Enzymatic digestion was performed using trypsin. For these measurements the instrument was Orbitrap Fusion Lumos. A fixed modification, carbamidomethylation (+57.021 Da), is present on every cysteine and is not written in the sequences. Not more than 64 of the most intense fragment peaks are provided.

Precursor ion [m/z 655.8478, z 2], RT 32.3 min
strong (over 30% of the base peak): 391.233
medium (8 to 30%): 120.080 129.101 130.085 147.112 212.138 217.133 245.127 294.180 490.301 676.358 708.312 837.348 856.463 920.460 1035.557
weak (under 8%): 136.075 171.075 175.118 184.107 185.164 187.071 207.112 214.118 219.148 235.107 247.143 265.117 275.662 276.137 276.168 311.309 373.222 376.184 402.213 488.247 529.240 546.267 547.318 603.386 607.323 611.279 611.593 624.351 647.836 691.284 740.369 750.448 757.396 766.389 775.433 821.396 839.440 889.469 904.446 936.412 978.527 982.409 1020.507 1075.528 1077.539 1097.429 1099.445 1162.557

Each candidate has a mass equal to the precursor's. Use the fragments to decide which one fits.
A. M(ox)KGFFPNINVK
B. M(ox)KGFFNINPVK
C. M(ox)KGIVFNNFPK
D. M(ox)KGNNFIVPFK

Option D: M(ox)KGNNFIVPFK. Matches among the b and y ions: 5 for A, 4 for B, 7 for C and 12 for D.

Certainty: 99%
Identified fragments: 120.080 [F immonium], 129.101 [y1-H2O], 130.085 [y1-NH3], 147.112 [y1], 212.138 [b2-CH4SO], 217.133 [internal PF-CO], 245.127 [internal PF], 276.137 [b2], 294.180 [y2], 373.222 [y3-H2O], 391.233 [y3], 490.301 [y4], 603.386 [y5], 691.284 [b6-NH3], 708.312 [b6], 750.448 [y6], 757.396 [b7-CH4SO], 821.396 [b7], 856.463 [b8-CH4SO], 920.460 [b8], 978.527 [y8], 1035.557 [y9]
Likely interfering peptide: FSGENVEASLTR (2+, m/z 655.32): 175.118 [y1], 235.107 [b2], 276.168 [y2], 547.318 [y5], 676.358 [y6], 775.433 [y7], 889.469 [y8], 1075.528 [y10]